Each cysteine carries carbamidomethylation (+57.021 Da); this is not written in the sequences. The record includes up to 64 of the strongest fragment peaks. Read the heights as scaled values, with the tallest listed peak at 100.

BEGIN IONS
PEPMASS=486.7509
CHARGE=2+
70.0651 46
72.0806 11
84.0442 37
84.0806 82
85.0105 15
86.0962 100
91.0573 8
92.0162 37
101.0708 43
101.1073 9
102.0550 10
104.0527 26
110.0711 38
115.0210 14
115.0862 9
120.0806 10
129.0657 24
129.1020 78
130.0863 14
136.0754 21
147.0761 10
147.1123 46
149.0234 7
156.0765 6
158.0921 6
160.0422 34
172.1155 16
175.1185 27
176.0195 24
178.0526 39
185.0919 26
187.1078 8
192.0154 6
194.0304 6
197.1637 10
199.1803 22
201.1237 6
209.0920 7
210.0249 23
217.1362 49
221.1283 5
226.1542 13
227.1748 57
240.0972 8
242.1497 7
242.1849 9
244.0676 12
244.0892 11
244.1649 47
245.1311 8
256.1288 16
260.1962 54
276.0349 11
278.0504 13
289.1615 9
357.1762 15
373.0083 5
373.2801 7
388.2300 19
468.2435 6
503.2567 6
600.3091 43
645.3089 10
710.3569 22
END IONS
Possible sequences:
#1 MLQPDVNR - 0.99
Mods: none
Chemical formula: C40H69N13O13S
Error: +1.4 ppm
Intensity explained: 32%
Bond coverage: 6 of 7
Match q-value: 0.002
Protein match: Testis-specific serine/threonine-protein kinase 1 (Tssk1b, Q61241)
Taxon: Mus musculus
Measured neutral mass: 971.487 Da
Order taken from the database: M1-L2
Identified fragments:
86.0962	Imm-L/I
217.1362	a2
70.0651	Imm-P
101.0708	Imm-Q
600.3091	y5
84.0442	Imm-Q-NH3
175.1185	y1
104.0527	Imm-M
710.3569	y6-H2O
388.2300	y3
72.0806	Imm-V
289.1615	y2
245.1311	b2
503.2567	y4
158.0921	y1-NH3

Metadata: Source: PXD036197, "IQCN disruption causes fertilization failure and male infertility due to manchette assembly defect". Source organism: Mus musculus. Sample details: strain: C57BL/6J; material: testis; time: 8 weeks of age; extract: calmodulin immunoprecipitation eluate. The digestion used trypsin. MS used: Q Exactive HF. The peak lists were processed by MaxQuant, which moves fragments of known charge to their 1+ m/z.